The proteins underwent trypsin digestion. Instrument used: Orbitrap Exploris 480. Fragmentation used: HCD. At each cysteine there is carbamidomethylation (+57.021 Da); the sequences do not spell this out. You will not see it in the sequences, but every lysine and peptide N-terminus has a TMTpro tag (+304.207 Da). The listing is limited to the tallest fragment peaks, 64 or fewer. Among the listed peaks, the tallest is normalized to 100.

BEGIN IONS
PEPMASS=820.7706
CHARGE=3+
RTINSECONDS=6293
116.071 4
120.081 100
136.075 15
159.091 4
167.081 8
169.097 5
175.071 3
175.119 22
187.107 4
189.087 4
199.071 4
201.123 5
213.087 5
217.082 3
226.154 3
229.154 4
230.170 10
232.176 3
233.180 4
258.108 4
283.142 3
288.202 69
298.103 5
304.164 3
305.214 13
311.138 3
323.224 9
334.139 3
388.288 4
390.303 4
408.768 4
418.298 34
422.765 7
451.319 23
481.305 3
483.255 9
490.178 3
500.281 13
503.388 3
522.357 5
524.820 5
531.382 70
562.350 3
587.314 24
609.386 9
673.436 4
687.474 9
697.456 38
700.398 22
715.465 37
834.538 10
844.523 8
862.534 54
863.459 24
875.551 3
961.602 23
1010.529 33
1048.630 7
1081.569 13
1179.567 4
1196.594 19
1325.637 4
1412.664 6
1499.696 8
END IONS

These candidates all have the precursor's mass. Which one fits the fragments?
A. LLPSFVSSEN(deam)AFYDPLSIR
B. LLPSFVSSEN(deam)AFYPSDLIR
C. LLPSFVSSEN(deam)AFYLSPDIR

Answer: C
Matches (b and y ions) = 16 for A, 16 for B and 18 for C.

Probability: 0.99
Peak labels:
120.08	imm(F)
136.08	imm(Y)
169.10	internal VS-H2O
175.07	internal SS
175.12	y1
187.11	internal VS
189.09	internal SE-CO
199.07	internal SE-H2O
201.12	internal LS
213.09	internal PD
217.08	internal SE
283.14	internal FY-CO
288.20	y2
305.21	cleaved tag
311.14	internal FY
334.14	internal N(deam)AF
390.30	a1
418.30	b1
483.26	y4-NH3
500.28	y4
503.39	a2
531.38	b2
587.31	y5
687.47	a4
697.46	b4-H2O
700.40	y6
715.47	b4
834.54	a5
844.52	b5-H2O
862.53	b5
863.46	y7
961.60	b6
1010.53	y8
1048.63	b7
1081.57	y9
1179.57	y10-NH3
1196.59	y10
1325.64	y11
1412.66	y12
1499.70	y13